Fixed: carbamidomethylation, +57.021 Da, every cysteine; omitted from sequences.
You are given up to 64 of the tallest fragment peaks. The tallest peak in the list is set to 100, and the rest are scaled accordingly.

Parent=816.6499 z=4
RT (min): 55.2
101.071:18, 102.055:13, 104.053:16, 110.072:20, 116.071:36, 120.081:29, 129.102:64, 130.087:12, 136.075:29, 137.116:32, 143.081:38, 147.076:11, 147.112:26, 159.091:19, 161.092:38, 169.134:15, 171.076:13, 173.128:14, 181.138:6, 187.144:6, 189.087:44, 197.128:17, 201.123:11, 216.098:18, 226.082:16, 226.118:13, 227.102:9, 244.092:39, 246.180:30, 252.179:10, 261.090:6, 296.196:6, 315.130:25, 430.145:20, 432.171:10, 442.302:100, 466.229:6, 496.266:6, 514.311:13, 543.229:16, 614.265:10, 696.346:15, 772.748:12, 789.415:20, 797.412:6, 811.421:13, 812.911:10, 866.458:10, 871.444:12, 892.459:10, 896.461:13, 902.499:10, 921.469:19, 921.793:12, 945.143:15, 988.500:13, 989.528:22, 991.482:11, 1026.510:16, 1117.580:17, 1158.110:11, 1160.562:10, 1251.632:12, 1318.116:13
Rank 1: STNEAMEWMNNKLNLQNKQSLTMDPVVK
Posterior probability: 90%
Theoretical neutral mass: 3262.5785 Da
Precursor error: -2.4 ppm
Bonds covered: 11 of 27
Protein match: Heat shock 70 kDa protein 4 (HSPA4, P34932)
Protein positions: 737-764
Assignments: 442.302 y4; 129.102 y1-H2O; 189.087 b2; 161.092 a2; 246.180 y2; 147.112 y1; 315.130 int(NEA); 989.528 y9; 789.415 y7; 159.091 immonium W; 101.071 immonium Q; 1117.580 y10; 104.053 immonium M; 173.128 y3++; 171.076 b2-H2O; 102.055 immonium E; 130.087 y1-NH3; 1158.110 y20++; 432.171 b4; 902.499 y8; 296.196 int(PVV)

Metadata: Biological source: Homo sapiens. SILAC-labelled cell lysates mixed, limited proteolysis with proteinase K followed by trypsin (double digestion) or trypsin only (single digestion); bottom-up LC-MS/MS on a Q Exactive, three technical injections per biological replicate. Recorded for this sample: material: cell lysate; method: SILAC, Q Exactive; silac pair: MCF-10A vs MCF-7. Protein cleavage by trypsin. The peptide ions were fragmented by HCD.